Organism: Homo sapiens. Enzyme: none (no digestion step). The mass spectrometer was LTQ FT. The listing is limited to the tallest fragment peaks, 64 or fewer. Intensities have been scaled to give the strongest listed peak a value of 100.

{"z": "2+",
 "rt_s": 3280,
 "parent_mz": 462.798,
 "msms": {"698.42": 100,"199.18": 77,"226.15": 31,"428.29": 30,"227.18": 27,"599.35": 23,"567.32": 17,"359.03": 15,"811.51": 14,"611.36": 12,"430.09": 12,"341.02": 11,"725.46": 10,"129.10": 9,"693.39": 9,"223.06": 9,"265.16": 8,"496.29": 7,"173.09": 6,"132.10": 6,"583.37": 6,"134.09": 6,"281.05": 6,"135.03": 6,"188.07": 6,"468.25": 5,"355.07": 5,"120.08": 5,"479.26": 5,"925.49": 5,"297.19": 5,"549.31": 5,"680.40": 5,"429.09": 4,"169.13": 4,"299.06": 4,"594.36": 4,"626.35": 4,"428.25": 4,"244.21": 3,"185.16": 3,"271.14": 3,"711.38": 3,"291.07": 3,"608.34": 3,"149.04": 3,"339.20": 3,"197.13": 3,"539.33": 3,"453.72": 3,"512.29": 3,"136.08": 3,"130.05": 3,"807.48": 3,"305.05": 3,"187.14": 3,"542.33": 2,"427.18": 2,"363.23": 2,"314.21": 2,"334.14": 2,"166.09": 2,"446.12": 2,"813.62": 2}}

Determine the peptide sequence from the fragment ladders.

Precursor (2+) at m/z 462.798: neutral mass 923.581 Da.

For the y series, read from the C-terminus and start from water plus a proton (19.018):
y1 132.10: +113.08 = L/I
y 428.29: +296.19 = a stretch that the mass alone does not identify
y 542.33: +114.04 = N
y 599.35: +57.02 = G
y 698.42: +99.07 = V
y 811.51: +113.09 = L/I
Remainder from the last y ion to MH+: 113.08 = L/I

b ions read from the N-terminal end; the starting point is a proton (1.007):
b2 227.18: +226.17 = possibly L/I + L/I
b 594.36: +367.18 = a stretch that the mass alone does not identify
Delta mass, final b ion to full peptide (MH+ minus water): 312.22 = possibly R + R

Joining the ladders at b 594.36 and y 428.29: 97.05 = P
Joining the ladders at b 594.36 and y 132.10: 199.14 = a gap consistent with A + K

Reading, N- to C-terminus: LLVGNP[199.14]L (unresolved stretches are given as masses). L = Leu or Ile.

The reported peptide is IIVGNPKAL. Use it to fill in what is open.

Gap 199.14 -> KA (199.132)
Total: 923.580 Da calculated, 923.581 Da from the precursor.

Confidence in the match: near certain
Annotated peaks:
y1 132.10
a2 199.18
PK internal 226.15
b2 227.18
VGN internal 271.14
PKA internal 297.19
y3-NH3 314.21
y4 428.29
y5 542.33
b6 594.36
y6 599.35
y7 698.42
y8 811.51